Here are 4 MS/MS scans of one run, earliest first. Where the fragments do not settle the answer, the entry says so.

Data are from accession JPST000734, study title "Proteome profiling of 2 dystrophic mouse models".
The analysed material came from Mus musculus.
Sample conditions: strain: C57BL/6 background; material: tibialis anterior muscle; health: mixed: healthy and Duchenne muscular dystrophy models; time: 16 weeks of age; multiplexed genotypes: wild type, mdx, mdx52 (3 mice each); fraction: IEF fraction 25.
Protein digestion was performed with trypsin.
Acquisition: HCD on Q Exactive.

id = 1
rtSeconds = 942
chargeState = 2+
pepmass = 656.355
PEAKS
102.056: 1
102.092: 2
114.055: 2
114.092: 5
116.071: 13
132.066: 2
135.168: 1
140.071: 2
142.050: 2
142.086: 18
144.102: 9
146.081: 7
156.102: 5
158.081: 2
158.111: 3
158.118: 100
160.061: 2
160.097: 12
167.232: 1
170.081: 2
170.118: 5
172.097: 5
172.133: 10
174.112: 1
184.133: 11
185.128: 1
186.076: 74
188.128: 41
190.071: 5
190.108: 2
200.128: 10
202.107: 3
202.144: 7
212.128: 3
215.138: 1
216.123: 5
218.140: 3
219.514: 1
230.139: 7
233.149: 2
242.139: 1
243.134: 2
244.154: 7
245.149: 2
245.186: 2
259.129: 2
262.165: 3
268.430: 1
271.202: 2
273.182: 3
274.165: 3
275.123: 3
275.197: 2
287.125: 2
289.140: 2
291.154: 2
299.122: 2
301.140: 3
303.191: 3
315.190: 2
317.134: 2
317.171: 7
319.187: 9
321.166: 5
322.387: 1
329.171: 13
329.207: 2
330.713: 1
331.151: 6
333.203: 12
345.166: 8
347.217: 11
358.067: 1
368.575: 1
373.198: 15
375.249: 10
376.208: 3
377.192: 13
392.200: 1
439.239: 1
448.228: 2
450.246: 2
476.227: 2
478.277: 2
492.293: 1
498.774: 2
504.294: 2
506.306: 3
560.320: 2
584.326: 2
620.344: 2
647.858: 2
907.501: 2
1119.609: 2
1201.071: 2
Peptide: none found

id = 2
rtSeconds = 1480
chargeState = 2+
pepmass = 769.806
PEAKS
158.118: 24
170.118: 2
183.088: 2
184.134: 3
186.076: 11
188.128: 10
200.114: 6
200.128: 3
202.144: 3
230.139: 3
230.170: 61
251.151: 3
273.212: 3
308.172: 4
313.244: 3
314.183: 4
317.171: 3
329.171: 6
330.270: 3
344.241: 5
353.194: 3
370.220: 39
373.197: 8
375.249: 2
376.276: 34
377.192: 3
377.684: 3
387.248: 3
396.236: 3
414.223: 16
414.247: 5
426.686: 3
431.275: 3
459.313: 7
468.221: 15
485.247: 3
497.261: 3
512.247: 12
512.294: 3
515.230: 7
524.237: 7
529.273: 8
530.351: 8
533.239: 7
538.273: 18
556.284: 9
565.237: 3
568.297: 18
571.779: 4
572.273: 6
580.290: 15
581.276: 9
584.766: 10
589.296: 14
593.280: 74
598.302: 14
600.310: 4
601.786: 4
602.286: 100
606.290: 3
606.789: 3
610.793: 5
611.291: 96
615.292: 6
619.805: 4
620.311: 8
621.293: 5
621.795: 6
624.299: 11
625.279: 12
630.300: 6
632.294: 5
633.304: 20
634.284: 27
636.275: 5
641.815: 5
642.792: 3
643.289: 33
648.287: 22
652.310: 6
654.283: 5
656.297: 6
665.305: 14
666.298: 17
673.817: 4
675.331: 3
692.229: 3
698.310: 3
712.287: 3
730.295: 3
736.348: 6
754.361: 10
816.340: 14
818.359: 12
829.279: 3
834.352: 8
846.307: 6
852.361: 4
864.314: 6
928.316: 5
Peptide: no confident match

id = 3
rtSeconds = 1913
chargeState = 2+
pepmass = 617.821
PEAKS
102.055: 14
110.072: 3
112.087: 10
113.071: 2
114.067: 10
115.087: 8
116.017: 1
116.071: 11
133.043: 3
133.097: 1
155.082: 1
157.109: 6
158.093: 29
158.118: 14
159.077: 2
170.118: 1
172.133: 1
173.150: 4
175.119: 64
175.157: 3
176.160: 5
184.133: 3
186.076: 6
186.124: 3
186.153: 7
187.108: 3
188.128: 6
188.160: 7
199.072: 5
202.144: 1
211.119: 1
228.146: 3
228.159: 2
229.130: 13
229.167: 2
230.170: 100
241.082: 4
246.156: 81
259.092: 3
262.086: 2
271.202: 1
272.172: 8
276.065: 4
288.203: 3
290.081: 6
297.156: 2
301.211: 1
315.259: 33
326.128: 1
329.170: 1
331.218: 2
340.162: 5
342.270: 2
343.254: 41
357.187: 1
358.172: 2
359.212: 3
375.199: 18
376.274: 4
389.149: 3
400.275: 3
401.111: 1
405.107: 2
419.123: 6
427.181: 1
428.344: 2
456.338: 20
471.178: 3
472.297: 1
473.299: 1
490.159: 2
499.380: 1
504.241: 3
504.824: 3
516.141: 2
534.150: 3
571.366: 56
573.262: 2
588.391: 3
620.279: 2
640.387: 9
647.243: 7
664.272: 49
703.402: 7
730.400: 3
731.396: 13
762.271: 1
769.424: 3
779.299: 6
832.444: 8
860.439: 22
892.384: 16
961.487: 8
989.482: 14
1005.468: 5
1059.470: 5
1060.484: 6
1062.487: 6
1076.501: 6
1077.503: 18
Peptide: [TMT6plex]-ELQEMEAR
Reliability: 35%
Lower-ranked matches: [TMT6plex]-ELQMEEAR (15%)
The peaks leave doubt about the order of one residue pair.
Ion assignments, taking the likeliest candidate:
tag ion	230.170
y2	246.156
y1	175.119
y1-17	158.093
b5	860.439
y3	375.199
b6	989.482
imm. E	102.055
y2-17	229.130
imm. R-17	112.087
a6	961.487
a5	832.444
y1-18	157.109
internal QEM	389.149
b1	359.212
y2-18	228.146
y3-17	358.172
a1	331.218
b2	472.297
y3-18	357.187

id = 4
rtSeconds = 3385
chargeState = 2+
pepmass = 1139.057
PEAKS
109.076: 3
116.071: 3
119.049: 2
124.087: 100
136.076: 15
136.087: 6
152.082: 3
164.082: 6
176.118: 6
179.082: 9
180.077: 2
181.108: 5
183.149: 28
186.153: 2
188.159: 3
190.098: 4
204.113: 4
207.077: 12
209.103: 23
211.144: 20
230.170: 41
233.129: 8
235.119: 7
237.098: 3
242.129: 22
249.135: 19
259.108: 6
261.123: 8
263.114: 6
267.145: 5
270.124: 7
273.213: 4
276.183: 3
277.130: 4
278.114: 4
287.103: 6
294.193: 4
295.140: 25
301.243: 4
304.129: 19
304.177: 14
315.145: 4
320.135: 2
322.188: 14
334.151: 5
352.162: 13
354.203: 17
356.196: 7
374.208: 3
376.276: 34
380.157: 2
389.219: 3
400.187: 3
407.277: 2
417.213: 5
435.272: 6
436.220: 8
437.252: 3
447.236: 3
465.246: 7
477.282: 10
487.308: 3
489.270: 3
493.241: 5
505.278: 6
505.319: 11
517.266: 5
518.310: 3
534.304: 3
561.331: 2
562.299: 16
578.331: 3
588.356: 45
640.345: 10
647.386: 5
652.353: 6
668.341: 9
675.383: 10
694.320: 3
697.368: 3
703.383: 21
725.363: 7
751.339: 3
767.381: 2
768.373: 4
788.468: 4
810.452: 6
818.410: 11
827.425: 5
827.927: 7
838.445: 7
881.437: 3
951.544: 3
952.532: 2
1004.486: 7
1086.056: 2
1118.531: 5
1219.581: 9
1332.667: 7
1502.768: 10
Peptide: unknown